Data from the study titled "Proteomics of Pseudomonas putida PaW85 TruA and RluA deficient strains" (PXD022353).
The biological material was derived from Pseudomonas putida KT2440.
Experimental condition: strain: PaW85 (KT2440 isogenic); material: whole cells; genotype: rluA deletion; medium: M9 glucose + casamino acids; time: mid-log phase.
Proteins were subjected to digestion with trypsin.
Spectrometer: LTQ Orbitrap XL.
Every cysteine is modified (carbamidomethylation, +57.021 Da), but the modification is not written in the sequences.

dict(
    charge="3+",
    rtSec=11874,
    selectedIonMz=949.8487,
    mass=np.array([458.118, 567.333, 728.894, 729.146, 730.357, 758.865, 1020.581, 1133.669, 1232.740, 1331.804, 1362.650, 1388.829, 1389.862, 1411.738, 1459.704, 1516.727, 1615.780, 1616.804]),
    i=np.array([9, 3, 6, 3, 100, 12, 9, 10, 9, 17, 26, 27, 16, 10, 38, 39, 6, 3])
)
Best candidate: KPLINGPQTAIVVGPPGEEIFTDELGR
Confidence: low, 60%
Neutral mass: 2846.524 Da
Fragment matches: b11++ 567.333, y13++ 730.357, y14++ 758.865, b10 1020.581, b11 1133.669, b12 1232.740, b13 1331.804, y12 1362.650, b14 1388.829, y13 1459.704, y14 1516.727, y15 1615.780